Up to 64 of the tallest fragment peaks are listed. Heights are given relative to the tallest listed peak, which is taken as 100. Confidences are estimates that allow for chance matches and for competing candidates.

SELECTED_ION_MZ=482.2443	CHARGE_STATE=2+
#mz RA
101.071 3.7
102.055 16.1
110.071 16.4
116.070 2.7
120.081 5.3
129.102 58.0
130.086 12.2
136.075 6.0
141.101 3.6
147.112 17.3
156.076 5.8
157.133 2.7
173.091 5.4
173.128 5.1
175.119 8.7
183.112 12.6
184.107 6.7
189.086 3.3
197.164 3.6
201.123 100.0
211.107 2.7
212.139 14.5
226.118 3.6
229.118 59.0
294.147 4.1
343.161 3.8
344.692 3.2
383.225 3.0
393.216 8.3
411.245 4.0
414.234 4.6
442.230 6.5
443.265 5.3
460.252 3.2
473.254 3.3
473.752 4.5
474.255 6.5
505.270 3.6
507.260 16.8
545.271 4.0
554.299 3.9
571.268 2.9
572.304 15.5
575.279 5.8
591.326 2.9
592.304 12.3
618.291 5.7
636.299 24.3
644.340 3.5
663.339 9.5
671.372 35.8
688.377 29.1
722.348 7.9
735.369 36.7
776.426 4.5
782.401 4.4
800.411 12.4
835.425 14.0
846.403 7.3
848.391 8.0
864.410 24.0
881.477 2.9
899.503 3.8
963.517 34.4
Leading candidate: VEVENVM[Oxidation]K
Conf.: 99%
Molecular formula: C40H70N10O15S
Calculated monoisotopic mass: 962.4743 Da
Precursor mass error: -0.2 ppm
Source protein: Supervillin (SVIL, O95425)
Location: 1041-1048
Measured neutral mass: 962.474 Da
Residues whose order the peaks leave open: none
Peak labels: 102.055 [imm E] | 129.102 [y1-H2O] | 130.086 [y1-NH3] | 147.112 [y1] | 201.123 [a2] | 211.107 [b2-H2O] | 229.118 [b2] | 294.147 [y2] | 343.161 [internal VEN] | 393.216 [y3] | 442.230 [internal VENV] | 507.260 [y4] | 571.268 [b5] | 572.304 [y5-CH4SO] | 618.291 [y5-H2O] | 636.299 [y5] | 671.372 [y6-CH4SO] | 735.369 [y6] | 800.411 [y7-CH4SO] | 846.403 [y7-H2O] | 864.410 [y7]

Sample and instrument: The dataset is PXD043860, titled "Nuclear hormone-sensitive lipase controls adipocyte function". Sample species: Homo sapiens. The peptides result from digestion with trypsin. Acquisition instrument: Q Exactive. Processing: isotope clusters collapsed and converted to charge 1; other peaks left as measured.